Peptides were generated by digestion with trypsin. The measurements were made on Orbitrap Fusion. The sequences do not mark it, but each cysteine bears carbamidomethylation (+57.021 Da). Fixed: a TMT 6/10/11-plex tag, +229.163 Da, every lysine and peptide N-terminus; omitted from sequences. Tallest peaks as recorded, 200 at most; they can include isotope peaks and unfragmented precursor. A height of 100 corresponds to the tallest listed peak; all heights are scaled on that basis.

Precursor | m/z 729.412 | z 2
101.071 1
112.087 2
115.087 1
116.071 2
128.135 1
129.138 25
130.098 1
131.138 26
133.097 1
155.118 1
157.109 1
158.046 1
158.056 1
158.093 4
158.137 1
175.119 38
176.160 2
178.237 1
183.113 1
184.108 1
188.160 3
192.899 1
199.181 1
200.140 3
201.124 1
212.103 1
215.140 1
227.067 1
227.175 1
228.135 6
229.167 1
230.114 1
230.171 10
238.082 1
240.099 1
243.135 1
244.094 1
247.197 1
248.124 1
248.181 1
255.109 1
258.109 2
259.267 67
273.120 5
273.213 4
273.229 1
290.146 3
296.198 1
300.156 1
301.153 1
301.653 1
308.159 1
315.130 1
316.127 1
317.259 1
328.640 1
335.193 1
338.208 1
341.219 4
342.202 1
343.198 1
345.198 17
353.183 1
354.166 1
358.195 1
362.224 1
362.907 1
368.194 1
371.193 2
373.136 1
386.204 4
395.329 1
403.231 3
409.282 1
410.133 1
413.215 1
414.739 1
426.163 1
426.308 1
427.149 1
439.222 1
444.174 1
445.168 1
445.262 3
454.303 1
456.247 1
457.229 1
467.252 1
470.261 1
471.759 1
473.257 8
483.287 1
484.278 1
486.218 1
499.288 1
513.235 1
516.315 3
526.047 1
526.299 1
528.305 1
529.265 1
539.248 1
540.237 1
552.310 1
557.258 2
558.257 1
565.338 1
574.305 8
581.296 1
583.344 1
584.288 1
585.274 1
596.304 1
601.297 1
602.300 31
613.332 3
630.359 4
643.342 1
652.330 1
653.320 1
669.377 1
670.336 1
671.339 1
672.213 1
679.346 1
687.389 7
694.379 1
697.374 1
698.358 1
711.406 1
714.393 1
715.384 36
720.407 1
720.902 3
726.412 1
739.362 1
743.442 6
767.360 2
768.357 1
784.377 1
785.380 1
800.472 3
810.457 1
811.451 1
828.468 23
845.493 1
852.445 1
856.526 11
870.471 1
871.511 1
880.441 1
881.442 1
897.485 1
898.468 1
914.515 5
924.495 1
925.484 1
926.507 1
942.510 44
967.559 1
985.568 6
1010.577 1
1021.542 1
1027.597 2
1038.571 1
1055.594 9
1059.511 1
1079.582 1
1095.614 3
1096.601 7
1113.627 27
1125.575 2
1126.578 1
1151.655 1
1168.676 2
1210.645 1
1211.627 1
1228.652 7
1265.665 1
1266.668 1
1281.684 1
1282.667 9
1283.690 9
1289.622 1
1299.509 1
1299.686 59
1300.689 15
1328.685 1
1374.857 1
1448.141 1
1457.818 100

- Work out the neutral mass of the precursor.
  Computed: 1456.809 Da. Method: (m/z − 1.00728) × 2.

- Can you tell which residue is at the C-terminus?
  R, that is, arginine.

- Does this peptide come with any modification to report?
  None to report.

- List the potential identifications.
  DQELLNILDR
Confidence: 0.99

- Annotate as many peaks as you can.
  175.119: y1 +R, 290.146: y2 +D, 403.231: y3 +L, 516.315: y4 +I, 630.359: y5 +N, 743.442: y6 +L, 856.526: y7 +L, 985.568: y8 +E, 1113.627: y9 +Q, 345.198: b1 +D, 473.257: b2 +Q, 602.300: b3 +E, 715.384: b4 +L, 828.468: b5 +L, 942.510: b6 +N, 1055.594: b7 +I, 1168.676: b8 +L, 157.109: y1-H2O, 158.093: y1-NH3, 273.120: y2-NH3, 386.204: y3-NH3, 499.288: y4-NH3, 613.332: y5-NH3, 726.412: y6-NH3, 967.559: y8-H2O, 484.278: y8-H2O++, 1095.614: y9-H2O, 1096.601: y9-NH3, 584.288: b3-H2O, 585.274: b3-NH3, 697.374: b4-H2O, 698.358: b4-NH3, 810.457: b5-H2O, 924.495: b6-H2O, 925.484: b6-NH3, 1038.571: b7-NH3, 1151.655: b8-NH3, 445.262: a2, 574.305: a3, 687.389: a4, 800.472: a5, 914.515: a6, 1027.597: a7, 720.407: p-H2O++, 720.902: p-NH3++, 1457.818: p, 199.181: internal LL-CO, 200.140: internal LN-CO, 215.140: internal EL-CO, 227.175: internal LL, 228.135: internal LN, 230.114: internal QE-CO, 240.099: internal QE-H2O, 243.135: internal EL, 258.109: internal QE, 341.219: internal LLN, 342.202: internal ILD, 353.183: internal QEL-H2O, 371.193: internal QEL, 454.303: internal LLNI, 456.247: internal NILD, 470.261: internal ELLN, 101.071: Q immonium, 112.087: R-NH3 immonium, 230.171: whole tag, 128.135: reporter, 129.138: reporter, 131.138: reporter